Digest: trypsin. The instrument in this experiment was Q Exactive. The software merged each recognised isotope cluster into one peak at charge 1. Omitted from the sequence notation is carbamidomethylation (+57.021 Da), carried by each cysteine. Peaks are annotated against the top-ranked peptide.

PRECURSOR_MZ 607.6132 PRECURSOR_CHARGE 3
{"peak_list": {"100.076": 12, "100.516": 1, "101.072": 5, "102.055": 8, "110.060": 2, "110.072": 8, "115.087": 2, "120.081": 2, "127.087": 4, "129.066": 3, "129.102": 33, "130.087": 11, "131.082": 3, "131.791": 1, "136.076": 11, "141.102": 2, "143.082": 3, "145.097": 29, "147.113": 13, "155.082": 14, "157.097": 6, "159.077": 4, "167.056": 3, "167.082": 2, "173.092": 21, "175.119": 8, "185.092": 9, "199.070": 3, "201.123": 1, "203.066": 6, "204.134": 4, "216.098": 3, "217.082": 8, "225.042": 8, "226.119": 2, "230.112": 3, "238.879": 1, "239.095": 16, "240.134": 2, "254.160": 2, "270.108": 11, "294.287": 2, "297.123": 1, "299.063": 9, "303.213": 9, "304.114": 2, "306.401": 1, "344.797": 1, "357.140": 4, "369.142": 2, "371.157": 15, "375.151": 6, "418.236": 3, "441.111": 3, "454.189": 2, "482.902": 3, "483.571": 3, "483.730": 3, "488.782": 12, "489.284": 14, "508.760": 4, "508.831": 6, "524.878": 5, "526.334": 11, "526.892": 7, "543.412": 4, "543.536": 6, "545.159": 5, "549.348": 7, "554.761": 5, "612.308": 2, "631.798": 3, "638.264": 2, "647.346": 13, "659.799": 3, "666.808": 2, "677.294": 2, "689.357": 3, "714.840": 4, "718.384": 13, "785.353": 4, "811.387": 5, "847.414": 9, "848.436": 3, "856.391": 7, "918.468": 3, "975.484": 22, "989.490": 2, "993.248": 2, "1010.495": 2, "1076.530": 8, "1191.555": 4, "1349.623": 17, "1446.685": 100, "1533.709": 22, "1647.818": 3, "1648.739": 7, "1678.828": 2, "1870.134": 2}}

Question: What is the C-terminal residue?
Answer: K (lysine).

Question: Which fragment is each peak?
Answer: 1446.685 -> y15, 129.102 -> y1-H2O, 145.097 -> a2, 975.484 -> y10, 1533.709 -> y16, 173.092 -> b2, 1349.623 -> y14, 371.157 -> internal PSAD, 155.082 -> b2-H2O, 489.284 -> y4, 147.113 -> y1, 647.346 -> y6, 718.384 -> y7, 270.108 -> b3-H2O, 130.087 -> y1-NH3, 847.414 -> y8, 303.213 -> y2, 185.092 -> internal SP, 217.082 -> internal TD, 102.055 -> immonium E, 1076.530 -> y11, 1648.739 -> y17, 203.066 -> internal DS, 375.151 -> b4, 157.097 -> internal SP-CO, 101.072 -> internal GA-CO, 714.840 -> y15-H2O++, 1191.555 -> y12, 357.140 -> b4-H2O, 159.077 -> internal SA, 918.468 -> y9, 631.798 -> y13++, 418.236 -> y3, 230.112 -> internal TGA, 199.070 -> internal TD-H2O, 129.066 -> internal GA, 131.082 -> internal SA-CO, 143.082 -> internal AA, 115.087 -> internal AA-CO, 666.808 -> y14-NH3++, 304.114 -> internal TDS, 454.189 -> b5-H2O, 167.082 -> internal SP-H2O

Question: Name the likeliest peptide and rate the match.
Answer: ATDSPSADTGAEASAADRK, probability 99%

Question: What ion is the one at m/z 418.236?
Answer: The peak at m/z 418.236 is the ion y3, which here means the last 3 residues (DRK), charge 1+.

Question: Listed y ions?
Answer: y1, y2, y3, y4, y6, y7, y8, y9, y10, y11, y12, y13, y14, y15, y16 and y17.